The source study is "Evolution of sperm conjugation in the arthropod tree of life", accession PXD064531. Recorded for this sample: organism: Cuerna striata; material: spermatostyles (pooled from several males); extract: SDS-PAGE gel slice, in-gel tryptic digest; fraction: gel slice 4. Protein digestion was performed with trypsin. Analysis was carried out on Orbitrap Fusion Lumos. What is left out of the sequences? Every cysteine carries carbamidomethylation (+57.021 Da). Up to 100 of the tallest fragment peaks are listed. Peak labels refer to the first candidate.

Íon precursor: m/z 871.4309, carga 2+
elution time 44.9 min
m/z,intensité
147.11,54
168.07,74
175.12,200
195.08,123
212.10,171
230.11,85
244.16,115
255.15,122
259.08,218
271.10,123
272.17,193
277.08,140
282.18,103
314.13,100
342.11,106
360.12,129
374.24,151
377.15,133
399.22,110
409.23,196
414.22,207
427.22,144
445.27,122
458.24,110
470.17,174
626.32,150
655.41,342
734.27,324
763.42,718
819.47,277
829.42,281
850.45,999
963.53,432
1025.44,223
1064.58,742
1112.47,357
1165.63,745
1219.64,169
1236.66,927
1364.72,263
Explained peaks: 175.12: y1, 272.17: y2, 409.23: y3, 763.42: y7, 850.45: y8, 963.53: y9, 1064.58: y10, 1165.63: y11, 1236.66: y12, 1364.72: y13, 277.08: b2, 255.15: y2-NH3, 1219.64: y12-NH3, 259.08: b2-H2O, 314.13: b3-CH4SO, 360.12: b3-H2O, 212.10: int TQ-H2O, 230.11: int TQ, 377.15: int M(ox)TQ, 399.22: int TISP
Candidates: {"EM(ox)TQATTISPTGVHPR": 0.99}
Modified residues: oxidation on M2 | Formula: C72H120N22O26S | Theoretical neutral mass: 1740.8465 Da | Intensity explained: 66% | Bonds covered: 11 of 15 | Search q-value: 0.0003 | Precursor neutral mass: 1740.847 Da | Residues the ladder does not order: E1-M2, P10-V13